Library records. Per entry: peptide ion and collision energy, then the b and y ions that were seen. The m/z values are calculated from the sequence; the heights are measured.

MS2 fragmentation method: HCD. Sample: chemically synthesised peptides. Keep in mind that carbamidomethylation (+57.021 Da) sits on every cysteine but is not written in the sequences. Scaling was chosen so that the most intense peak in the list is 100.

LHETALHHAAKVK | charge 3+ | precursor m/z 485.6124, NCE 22
147.113 Th, 3 (y(1))
223.160 Th, 4 (y(4)(2+))
246.181 Th, 1 (y(2))
251.150 Th, 41 (b(2))
327.208 Th, 19 (y(6)(2+))
380.193 Th, 7 (b(3))
395.738 Th, 5 (y(7)(2+))
401.714 Th, 9 (b(7)(2+))
445.313 Th, 3 (y(4))
470.243 Th, 13 (b(8)(2+))
487.798 Th, 2 (y(9)(2+))
505.762 Th, 7 (b(9)(2+))
516.350 Th, 13 (y(5))
538.322 Th, 15 (y(10)(2+))
552.278 Th, 3 (b(5))
602.844 Th, 100 (y(11)(2+))
605.328 Th, 5 (b(11)(2+))
653.409 Th, 6 (y(6))
654.862 Th, 8 (b(12)(2+))
665.362 Th, 5 (b(6))
671.373 Th, 5 (y(12)(2+))
802.421 Th, 8 (b(7))

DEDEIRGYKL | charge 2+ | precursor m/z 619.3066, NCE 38
132.102 Th, 19 (y(1))
245.077 Th, 95 (b(2))
260.197 Th, 32 (y(2))
360.104 Th, 43 (b(3))
375.237 Th, 2 (y(6)(2+))
439.758 Th, 3 (y(7)(2+))
480.282 Th, 5 (y(4))
489.146 Th, 18 (b(4))
497.272 Th, 3 (y(8)(2+))
561.793 Th, 2 (y(9)(2+))
636.383 Th, 40 (y(5))
749.467 Th, 53 (y(6))
758.332 Th, 23 (b(6))
815.353 Th, 35 (b(7))
878.509 Th, 40 (y(7))
978.416 Th, 34 (b(8))
993.536 Th, 100 (y(8))
1106.511 Th, 17 (b(9))
1122.579 Th, 3 (y(9))

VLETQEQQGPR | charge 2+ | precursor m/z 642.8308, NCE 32
175.119 Th, 4 (y(1))
213.160 Th, 59 (b(2))
272.172 Th, 11 (y(2))
329.193 Th, 32 (y(3))
342.202 Th, 11 (b(3))
421.709 Th, 2 (y(7)(2+))
443.250 Th, 4 (b(4))
457.252 Th, 18 (y(4))
472.233 Th, 8 (y(8)(2+))
571.309 Th, 2 (b(5))
585.310 Th, 31 (y(5))
593.297 Th, 3 (y(10)(2+))
700.351 Th, 2 (b(6))
714.353 Th, 50 (y(6))
842.411 Th, 40 (y(7))
943.459 Th, 85 (y(8))
1072.502 Th, 100 (y(9))
1185.586 Th, 8 (y(10))

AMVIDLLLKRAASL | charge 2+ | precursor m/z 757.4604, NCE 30
132.102 Th, 3 (y(1))
203.085 Th, 93 (b(2))
219.134 Th, 8 (y(2))
302.153 Th, 100 (b(3))
415.237 Th, 13 (b(4))
436.290 Th, 3 (y(8)(2+))
492.832 Th, 21 (y(9)(2+))
517.309 Th, 38 (y(5))
530.264 Th, 33 (b(5))
550.345 Th, 21 (y(10)(2+))
577.360 Th, 9 (b(10)(2+))
606.887 Th, 50 (y(11)(2+))
612.878 Th, 9 (b(11)(2+))
643.348 Th, 24 (b(6))
645.404 Th, 49 (y(6))
648.397 Th, 12 (b(12)(2+))
656.422 Th, 56 (y(12)(2+))
691.913 Th, 7 (b(13)(2+))
721.942 Th, 12 (y(13)(2+))
756.432 Th, 16 (b(7))
758.488 Th, 72 (y(7))
869.516 Th, 3 (b(8))
871.572 Th, 59 (y(8))
984.656 Th, 35 (y(9))
1099.683 Th, 68 (y(10))
1153.713 Th, 3 (b(10))
1212.767 Th, 42 (y(11))
1295.787 Th, 1 (b(12))
1311.836 Th, 13 (y(12))

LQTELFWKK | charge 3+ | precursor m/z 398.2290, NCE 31
147.113 Th, 44 (y(1))
242.150 Th, 37 (b(2))
275.208 Th, 76 (y(2))
304.681 Th, 11 (y(4)(2+))
343.198 Th, 7 (b(3))
361.223 Th, 10 (y(5)(2+))
425.745 Th, 5 (y(6)(2+))
461.287 Th, 96 (y(3))
472.240 Th, 11 (b(4))
476.269 Th, 14 (y(7)(2+))
540.298 Th, 4 (y(8)(2+))
585.324 Th, 1 (b(5))
608.355 Th, 100 (y(4))
721.440 Th, 72 (y(5))
850.482 Th, 28 (y(6))
951.530 Th, 7 (y(7))

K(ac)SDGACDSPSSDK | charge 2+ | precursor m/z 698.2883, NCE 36
147.113 Th, 10 (y(1))
258.145 Th, 28 (b(2))
262.140 Th, 14 (y(2))
349.172 Th, 22 (y(3))
373.172 Th, 20 (b(3))
430.193 Th, 5 (b(4))
436.204 Th, 15 (y(4))
501.230 Th, 5 (b(5))
533.257 Th, 100 (y(5))
620.289 Th, 60 (y(6))
735.316 Th, 24 (y(7))
776.288 Th, 1 (b(7))
863.320 Th, 1 (b(8))
895.346 Th, 41 (y(8))
966.383 Th, 15 (y(9))
1023.405 Th, 42 (y(10))
1138.432 Th, 42 (y(11))
1225.464 Th, 38 (y(12))

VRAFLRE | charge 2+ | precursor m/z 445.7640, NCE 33
148.060 Th, 46 (y(1))
256.177 Th, 19 (b(2))
372.237 Th, 27 (b(6)(2+))
396.230 Th, 7 (y(6)(2+))
417.246 Th, 9 (y(3))
474.282 Th, 36 (b(4))
564.314 Th, 24 (y(4))
587.366 Th, 40 (b(5))
635.351 Th, 100 (y(5))

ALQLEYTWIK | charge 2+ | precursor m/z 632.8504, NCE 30
147.113 Th, 54 (y(1))
185.128 Th, 46 (b(2))
260.197 Th, 23 (y(2))
313.187 Th, 60 (b(3))
426.271 Th, 6 (b(4))
446.276 Th, 29 (y(3))
540.790 Th, 12 (y(8)(2+))
547.324 Th, 31 (y(4))
710.387 Th, 54 (y(5))
839.430 Th, 79 (y(6))
952.514 Th, 100 (y(7))
1080.572 Th, 48 (y(8))

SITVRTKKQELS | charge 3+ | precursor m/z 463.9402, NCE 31
106.050 Th, 6 (y(1))
201.123 Th, 10 (b(2))
219.134 Th, 2 (y(2))
495.291 Th, 1 (y(8)(2+))
544.825 Th, 5 (y(9)(2+))
586.343 Th, 14 (b(10)(2+))
595.349 Th, 100 (y(10)(2+))
604.330 Th, 1 (y(5))
642.885 Th, 5 (b(11)(2+))
651.891 Th, 4 (y(11)(2+))

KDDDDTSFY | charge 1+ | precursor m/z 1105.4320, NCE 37
182.081 Th, 10 (y(1))
244.129 Th, 70 (b(2))
329.150 Th, 14 (y(2))
359.156 Th, 100 (b(3))
474.183 Th, 99 (b(4))
517.229 Th, 9 (y(4))
589.210 Th, 46 (b(5))
690.258 Th, 10 (b(6))
777.290 Th, 9 (b(7))
924.358 Th, 3 (b(8))

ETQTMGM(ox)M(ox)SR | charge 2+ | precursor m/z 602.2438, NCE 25
175.119 Th, 4 (y(1))
231.098 Th, 6 (b(2))
262.151 Th, 7 (y(2))
307.125 Th, 1 (y(5)(2+))
359.156 Th, 4 (b(3))
372.646 Th, 4 (y(6)(2+))
409.186 Th, 7 (y(3))
423.169 Th, 8 (y(7)(2+))
460.204 Th, 8 (b(4))
487.199 Th, 19 (y(8)(2+))
537.722 Th, 5 (y(9)(2+))
556.222 Th, 9 (y(4))
591.244 Th, 3 (b(5))
613.243 Th, 100 (y(5))
648.266 Th, 1 (b(6))
744.284 Th, 47 (y(6))
795.301 Th, 1 (b(7))
845.331 Th, 53 (y(7))
973.390 Th, 12 (y(8))

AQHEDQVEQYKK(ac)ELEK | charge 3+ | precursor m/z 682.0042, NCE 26
147.113 Th, 5 (y(1))
200.103 Th, 12 (b(2))
276.155 Th, 2 (y(2))
337.162 Th, 4 (b(3))
389.239 Th, 3 (y(3))
466.204 Th, 4 (b(4))
554.306 Th, 10 (y(8)(2+))
618.827 Th, 5 (y(9)(2+))
709.290 Th, 4 (b(6))
732.391 Th, 4 (y(11)(2+))
789.904 Th, 15 (y(12)(2+))
808.358 Th, 4 (b(7))
816.483 Th, 8 (y(6))
828.387 Th, 4 (b(13)(2+))
854.425 Th, 40 (y(13)(2+))
922.955 Th, 100 (y(14)(2+))
937.401 Th, 9 (b(8))
949.450 Th, 12 (b(15)(2+))
979.546 Th, 5 (y(7))
1065.460 Th, 3 (b(9))

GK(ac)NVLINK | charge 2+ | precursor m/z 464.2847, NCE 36
147.113 Th, 26 (y(1))
228.134 Th, 66 (b(2))
261.156 Th, 100 (y(2))
342.177 Th, 26 (b(3))
374.240 Th, 40 (y(3))
441.246 Th, 13 (b(4))
487.324 Th, 30 (y(4))
554.330 Th, 4 (b(5))
586.392 Th, 11 (y(5))
700.435 Th, 30 (y(6))